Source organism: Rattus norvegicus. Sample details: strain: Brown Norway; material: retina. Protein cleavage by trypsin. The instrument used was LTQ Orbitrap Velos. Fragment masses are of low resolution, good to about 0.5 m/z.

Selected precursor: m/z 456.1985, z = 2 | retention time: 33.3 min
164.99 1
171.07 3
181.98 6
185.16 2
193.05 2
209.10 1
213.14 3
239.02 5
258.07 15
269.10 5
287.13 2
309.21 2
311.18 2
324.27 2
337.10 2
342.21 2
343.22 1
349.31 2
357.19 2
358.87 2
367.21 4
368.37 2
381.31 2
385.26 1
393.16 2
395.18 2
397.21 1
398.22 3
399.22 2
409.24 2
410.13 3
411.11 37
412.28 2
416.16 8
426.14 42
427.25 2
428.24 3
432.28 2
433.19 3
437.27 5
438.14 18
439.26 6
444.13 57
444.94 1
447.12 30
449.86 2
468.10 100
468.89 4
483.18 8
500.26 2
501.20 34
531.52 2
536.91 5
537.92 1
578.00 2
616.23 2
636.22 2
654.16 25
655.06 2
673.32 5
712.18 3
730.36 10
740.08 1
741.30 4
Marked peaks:
y1 +Y 181.98
y2 +G 239.02
y4 +DG 411.11
y5 +G 468.10
y6 +W 654.16
y7 +S 741.30
b2 +GL 171.07
b3 +S 258.07
b4 +W 444.13
b5 +G 501.20
b6 +D 616.23
b7 +G 673.32
b8 +G 730.36
y6-18 636.22
b4-18 426.14
b5-18 483.18
b8-18 712.18
a4 416.16
precursor-18^2+ 447.12
y4 isotope 412.28
b4-18 isotope 427.25
b4 isotope 444.94
y6 isotope 655.06
Peptide: GLSWGDGGY (0.99)
PTMs: none
Elemental formula: C41H54N10O14
Calculated monoisotopic mass: 910.3821 Da
Precursor error: +0.4 ppm
Bond coverage: 7 of 8
Species: Rattus norvegicus
Observed mass: 910.382 Da